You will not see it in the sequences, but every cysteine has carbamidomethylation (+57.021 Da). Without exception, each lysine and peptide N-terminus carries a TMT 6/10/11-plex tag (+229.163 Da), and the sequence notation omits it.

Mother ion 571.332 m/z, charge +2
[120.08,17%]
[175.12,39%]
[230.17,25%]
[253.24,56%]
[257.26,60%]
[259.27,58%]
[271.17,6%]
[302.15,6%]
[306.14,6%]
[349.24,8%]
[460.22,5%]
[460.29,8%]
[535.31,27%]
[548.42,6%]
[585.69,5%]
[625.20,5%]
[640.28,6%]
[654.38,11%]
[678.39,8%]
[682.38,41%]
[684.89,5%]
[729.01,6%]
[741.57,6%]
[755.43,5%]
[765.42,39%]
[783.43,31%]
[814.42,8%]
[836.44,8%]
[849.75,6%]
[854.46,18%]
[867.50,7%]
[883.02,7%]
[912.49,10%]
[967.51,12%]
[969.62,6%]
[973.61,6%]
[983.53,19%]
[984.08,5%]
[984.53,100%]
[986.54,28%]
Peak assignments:
m/z 175.12: y1 +R
m/z 460.29: y4 +TAL
m/z 678.39: y6 +AF
m/z 765.42: y7 +S
m/z 535.31: b3 +FSA
m/z 682.38: b4 +F
m/z 783.43: b5 +T
m/z 854.46: b6 +A
m/z 271.17: y2-17
m/z 836.44: b6-18
m/z 349.24: a1
m/z 654.38: a4
m/z 755.43: a5
m/z 306.14: SAF internal
m/z 120.08: imm. F
m/z 230.17: cleaved tag
Best candidate: FSAFTALR
Chance of being right: 99%
Modified residues: only the fixed ones | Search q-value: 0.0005 | Source protein: 60S ribosomal protein L13 (MGAL_10B004683, A0A8B6C827) | Residues: 176-183 | Observed mass: 1140.649 Da | Residues whose order the peaks leave open: none

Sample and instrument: Sampled organism(s): Mytilus galloprovincialis. The sample: run type: fraction series; material: gills; mixed conditions: control, solvent control (acetone) and TDCPP 10 µg/L at 7 and 28 days; extract: high pH reversed-phase peptide fraction; fraction: fraction 8. Protease for the digest: trypsin. Instrument | LTQ Orbitrap Elite.